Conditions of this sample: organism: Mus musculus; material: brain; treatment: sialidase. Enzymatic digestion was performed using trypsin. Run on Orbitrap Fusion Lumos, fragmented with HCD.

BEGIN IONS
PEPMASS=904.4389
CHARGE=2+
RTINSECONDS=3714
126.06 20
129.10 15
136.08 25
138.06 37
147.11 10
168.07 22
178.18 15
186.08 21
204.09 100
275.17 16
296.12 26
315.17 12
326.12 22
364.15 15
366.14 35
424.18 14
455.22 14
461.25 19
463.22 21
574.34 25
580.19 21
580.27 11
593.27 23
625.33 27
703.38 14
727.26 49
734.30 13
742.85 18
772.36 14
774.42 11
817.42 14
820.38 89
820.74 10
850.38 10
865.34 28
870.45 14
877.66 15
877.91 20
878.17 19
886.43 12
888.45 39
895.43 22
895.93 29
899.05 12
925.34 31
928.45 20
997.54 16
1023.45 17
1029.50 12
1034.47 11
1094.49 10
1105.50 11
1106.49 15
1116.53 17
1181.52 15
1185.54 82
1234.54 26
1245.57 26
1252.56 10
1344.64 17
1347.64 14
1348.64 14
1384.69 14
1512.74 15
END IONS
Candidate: GSVAAGLASAGGGGSGAGVGAYGG, 90%
PTMs: none
Chemical formula: C74H118N24O29
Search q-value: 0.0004
From protein: Voltage-dependent calcium channel gamma-8 subunit (Cacng8, Q8VHW2)
Species: Mus musculus
Measured neutral mass: 1806.863 Da
Peptide ends: one end was not made by the enzyme
Order not shown by the fragments: G1-A4, A5-L7, G11-A17, G18-V19, G20-A21, Y22-G24
Labelled peaks: 136.08 Imm-Y | 296.12 y3 | 315.17 b4 | 424.18 y5 | 580.27 y7 | 895.43 parent-H2O 2+ | 895.93 parent-H2O 2+ M+1 | 1023.45 y14 | 1094.49 y15 | 1181.52 y16 | 1234.54 y17-H2O | 1252.56 y17 | 1347.64 y18-H2O | 1348.64 y18-H2O M+1 | 1384.69 b19 | 1512.74 b21